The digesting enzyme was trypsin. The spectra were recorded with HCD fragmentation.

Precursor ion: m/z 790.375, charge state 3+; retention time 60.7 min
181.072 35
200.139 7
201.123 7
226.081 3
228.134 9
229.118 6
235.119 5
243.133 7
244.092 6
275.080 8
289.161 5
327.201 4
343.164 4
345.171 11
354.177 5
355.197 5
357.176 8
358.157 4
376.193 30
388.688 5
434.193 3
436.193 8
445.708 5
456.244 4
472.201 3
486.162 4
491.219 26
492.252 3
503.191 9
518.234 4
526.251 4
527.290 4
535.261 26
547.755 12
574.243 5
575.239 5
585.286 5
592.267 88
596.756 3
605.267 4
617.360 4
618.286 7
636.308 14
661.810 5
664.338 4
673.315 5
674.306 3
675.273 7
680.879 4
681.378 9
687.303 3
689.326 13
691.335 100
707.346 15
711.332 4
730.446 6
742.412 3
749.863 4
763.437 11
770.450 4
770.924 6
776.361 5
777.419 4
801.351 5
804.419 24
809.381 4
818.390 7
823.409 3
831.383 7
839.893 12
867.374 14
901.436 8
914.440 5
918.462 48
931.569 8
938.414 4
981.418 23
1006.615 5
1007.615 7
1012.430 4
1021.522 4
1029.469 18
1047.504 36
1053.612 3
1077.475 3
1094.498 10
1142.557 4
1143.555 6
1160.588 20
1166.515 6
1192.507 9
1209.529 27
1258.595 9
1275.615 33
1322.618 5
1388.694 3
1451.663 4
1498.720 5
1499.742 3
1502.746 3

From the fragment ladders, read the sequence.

At charge 3+, a precursor m/z of 790.375 gives a neutral mass of 2368.103 Da.

y ladder from the C-terminus, baseline water + proton = 19.018:
y2 289.161: +270.143 = a gap consistent with N + R
y3 376.193: +87.032 = S
y4 491.219: +115.026 = D
y5 592.267: +101.048 = T
y6 691.335: +99.068 = V
y7 804.419: +113.084 = L/I
y8 918.462: +114.043 = N
y9 1047.504: +129.042 = E
y10 1160.588: +113.084 = L/I
y11 1275.615: +115.027 = D
y12 1388.694: +113.079 = L/I
y13 1502.746: +114.052 = N
The gap from the last y ion to the whole peptide (MH+) is 866.36, which corresponds to a gap, not read here

With a proton (1.007) as the starting point, the b ladder from the N-terminus reads:
b1 181.072: +180.065 = H with the terminal +43.01
b ion 436.193: +255.121 = a gap, not read here
b ion 535.261: +99.068 = V
b ion 636.308: +101.047 = T
b ion 707.346: +71.038 = A
b ion 867.374: +160.028 = C(+57.02)
b ion 981.418: +114.044 = N
b ion 1094.498: +113.080 = L/I
b ion 1209.529: +115.031 = D
b ion 1322.618: +113.089 = L/I
b ion 1451.663: +129.045 = E

That gives (+43.01)-H{255.121}VTAC(+57.02)NLDLENLVTDS{270.143}; these steps do not settle the rest. L stands for leucine or isoleucine, which have the same mass.

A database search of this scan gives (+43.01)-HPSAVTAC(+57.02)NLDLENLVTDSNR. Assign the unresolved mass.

- PSA: calculated 255.122, observed 255.121
- NR: calculated 270.144, observed 270.143
Total: 2368.108 Da calculated, 2368.103 Da from the precursor.

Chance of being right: 0.99
Fragment ions: 289.161 [y2] | 376.193 [y3] | 491.219 [y4] | 592.267 [y5] | 691.335 [y6] | 804.419 [y7] | 918.462 [y8] | 1047.504 [y9] | 1160.588 [y10] | 1275.615 [y11] | 1388.694 [y12] | 1502.746 [y13] | 181.072 [b1] | 436.193 [b4] | 535.261 [b5] | 636.308 [b6] | 707.346 [b7] | 354.177 [b7^2] | 867.374 [b8] | 434.193 [b8^2] | 981.418 [b9] | 1094.498 [b10] | 547.755 [b10^2] | 1209.529 [b11] | 605.267 [b11^2] | 1322.618 [b12] | 661.810 [b12^2] | 1451.663 [b13] | 839.893 [b15^2] | 575.239 [y5-17] | 674.306 [y6-17] | 901.436 [y8-17] | 1143.555 [y10-17] | 1258.595 [y11-17] | 345.171 [b7-18^2] | 1077.475 [b10-17] | 1192.507 [b11-17] | 596.756 [b11-17^2] | 831.383 [b15-17^2] | 200.139 [int. NL-28] | 201.123 [int. VT] | 226.081 [int. EN-18] | 228.134 [int. NL] | 229.118 [int. LD] | 243.133 [int. LE] | 244.092 [int. EN] | 275.080 [int. C(+57.02)N] | 327.201 [int. NLV] | 355.197 [int. PSAV] | 357.176 [int. LEN] | 456.244 [int. NLDL] | 472.201 [int. DLEN] | 503.191 [int. C(+57.02)NLD]